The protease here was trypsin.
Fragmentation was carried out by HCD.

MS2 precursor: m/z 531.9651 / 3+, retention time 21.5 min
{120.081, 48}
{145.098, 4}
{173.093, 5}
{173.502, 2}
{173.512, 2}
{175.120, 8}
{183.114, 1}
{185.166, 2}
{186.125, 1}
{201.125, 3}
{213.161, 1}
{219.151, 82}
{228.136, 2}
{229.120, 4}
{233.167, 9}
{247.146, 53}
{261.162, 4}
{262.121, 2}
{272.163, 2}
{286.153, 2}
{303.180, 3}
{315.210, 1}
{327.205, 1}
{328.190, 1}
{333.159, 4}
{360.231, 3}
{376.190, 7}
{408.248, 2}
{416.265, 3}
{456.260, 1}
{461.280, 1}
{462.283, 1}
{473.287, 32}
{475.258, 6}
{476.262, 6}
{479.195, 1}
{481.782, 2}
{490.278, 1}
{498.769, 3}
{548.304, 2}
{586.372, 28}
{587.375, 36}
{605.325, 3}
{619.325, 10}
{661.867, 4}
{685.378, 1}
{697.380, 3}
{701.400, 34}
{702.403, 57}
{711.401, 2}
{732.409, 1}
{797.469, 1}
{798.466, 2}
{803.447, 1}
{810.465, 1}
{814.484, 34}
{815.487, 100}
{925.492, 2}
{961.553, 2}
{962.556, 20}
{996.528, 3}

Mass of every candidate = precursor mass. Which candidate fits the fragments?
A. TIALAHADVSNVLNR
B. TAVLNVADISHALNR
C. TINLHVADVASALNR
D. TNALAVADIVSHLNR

Final answer: B, TAVLNVADISHALNR. Matched b and y ion counts: 2 for A, 13 for B, 2 for C and 1 for D.

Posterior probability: 99%
Explained peaks: 175.120 y1 +R | 473.287 y4 +ALN | 697.380 y6 +SH | 810.465 y7 +I | 925.492 y8 +D | 996.528 y9 +A | 498.769 y9 2+ | 548.304 y10 2+ +V | 605.325 y11 2+ +N | 661.867 y12 2+ +L | 711.401 y13 2+ +V | 173.093 b2 +TA | 272.163 b3 +V | 456.260 y4-NH3 | 702.403 y13-H2O 2+ | 145.098 a2